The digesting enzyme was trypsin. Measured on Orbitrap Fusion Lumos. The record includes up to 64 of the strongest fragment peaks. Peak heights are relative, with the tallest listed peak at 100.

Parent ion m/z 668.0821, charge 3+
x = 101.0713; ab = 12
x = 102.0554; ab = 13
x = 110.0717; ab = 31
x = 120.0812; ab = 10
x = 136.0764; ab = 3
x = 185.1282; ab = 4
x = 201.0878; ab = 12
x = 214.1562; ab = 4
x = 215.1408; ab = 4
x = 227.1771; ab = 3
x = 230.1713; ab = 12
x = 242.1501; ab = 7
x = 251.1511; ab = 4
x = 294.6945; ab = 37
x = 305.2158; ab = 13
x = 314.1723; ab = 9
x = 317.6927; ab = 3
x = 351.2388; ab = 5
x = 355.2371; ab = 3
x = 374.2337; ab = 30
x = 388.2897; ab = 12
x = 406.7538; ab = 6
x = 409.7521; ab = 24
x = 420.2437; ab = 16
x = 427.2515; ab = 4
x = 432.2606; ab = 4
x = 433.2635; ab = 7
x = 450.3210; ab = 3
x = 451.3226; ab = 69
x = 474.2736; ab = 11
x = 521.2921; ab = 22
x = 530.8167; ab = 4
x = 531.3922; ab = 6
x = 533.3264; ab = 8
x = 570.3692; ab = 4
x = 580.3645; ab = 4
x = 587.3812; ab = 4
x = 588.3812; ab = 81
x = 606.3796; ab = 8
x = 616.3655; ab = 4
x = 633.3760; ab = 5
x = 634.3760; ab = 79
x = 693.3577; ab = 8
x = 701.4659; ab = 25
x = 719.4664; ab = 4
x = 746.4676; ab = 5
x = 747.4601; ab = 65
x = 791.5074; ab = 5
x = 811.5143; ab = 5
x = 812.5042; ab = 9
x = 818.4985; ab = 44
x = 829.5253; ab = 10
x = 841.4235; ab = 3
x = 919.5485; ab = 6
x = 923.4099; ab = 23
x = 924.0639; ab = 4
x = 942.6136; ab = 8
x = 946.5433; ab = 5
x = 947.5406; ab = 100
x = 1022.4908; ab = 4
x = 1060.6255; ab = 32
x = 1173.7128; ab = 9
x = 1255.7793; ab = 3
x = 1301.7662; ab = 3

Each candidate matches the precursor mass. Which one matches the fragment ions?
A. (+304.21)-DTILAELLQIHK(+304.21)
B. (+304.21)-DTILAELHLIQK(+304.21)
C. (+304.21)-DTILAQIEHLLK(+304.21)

Answer: A ((+304.21)-DTILAELLQIHK(+304.21)). Matched b and y ions by option: 17 for A, 10 for B and 8 for C.

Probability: 0.99
Fragment assignments:
b(6) 947.54
y(2) 588.38
b(3) 634.38
y(1) 451.32
b(4) 747.46
b(5) 818.50
y(2)++ 294.69
b(7) 1060.63
H immonium 110.07
y(3) 701.47
b(2) 521.29
b(1) 420.24
whole tag 305.22
E immonium 102.06
int(AE) 201.09
Q immonium 101.07
y(4) 829.53
y(4)-NH3 812.50
int(LAE) 314.17
b(8) 1173.71
a(3) 606.38
y(5) 942.61
int(LQ) 242.15
y(4)-NH3++ 406.75
a(6) 919.55
y(4)-H2O 811.51
y(3)++ 351.24
int(LA) 185.13
int(LQ-CO) 214.16
a(4) 719.47
y(2)-H2O 570.37
int(TI) 215.14
b(3)-H2O 616.37
int(IH) 251.15
y(8) 1255.78
b(9) 1301.77
int(IL) 227.18
int(LLQ) 355.24